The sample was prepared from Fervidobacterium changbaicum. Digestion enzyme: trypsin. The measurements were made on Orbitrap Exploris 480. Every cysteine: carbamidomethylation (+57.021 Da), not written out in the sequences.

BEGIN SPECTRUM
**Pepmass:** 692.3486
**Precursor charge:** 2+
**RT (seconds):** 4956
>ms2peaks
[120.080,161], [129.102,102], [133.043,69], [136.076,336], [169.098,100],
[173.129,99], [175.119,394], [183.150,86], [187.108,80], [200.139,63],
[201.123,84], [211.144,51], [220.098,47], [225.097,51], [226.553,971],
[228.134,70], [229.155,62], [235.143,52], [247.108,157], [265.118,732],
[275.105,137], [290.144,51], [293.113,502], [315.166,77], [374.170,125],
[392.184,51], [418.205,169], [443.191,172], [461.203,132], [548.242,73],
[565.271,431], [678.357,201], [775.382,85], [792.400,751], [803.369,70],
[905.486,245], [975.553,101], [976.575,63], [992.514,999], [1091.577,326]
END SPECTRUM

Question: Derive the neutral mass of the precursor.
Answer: 1382.683 Da, from (m/z − 1.00728) × 2.

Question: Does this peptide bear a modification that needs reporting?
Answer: The answer is no.

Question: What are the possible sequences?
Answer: EYVSINIFGADR
How sure: near certain, 99%

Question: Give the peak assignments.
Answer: 992.514: y9 | 792.400: y7 | 265.118: a2 | 293.113: b2 | 565.271: y5 | 175.119: y1 | 136.076: imm(Y) | 1091.577: y10 | 905.486: y8 | 678.357: y6 | 418.205: y4 | 120.080: imm(F) | 275.105: b2-H2O | 461.203: b4-H2O | 374.170: b3-H2O | 169.098: internal VS-H2O | 173.129: internal SI-CO | 201.123: internal SI | 187.108: internal VS | 315.166: internal SIN | 548.242: y5-NH3 | 228.134: internal IN | 200.139: internal IN-CO | 290.144: y2 | 392.184: b3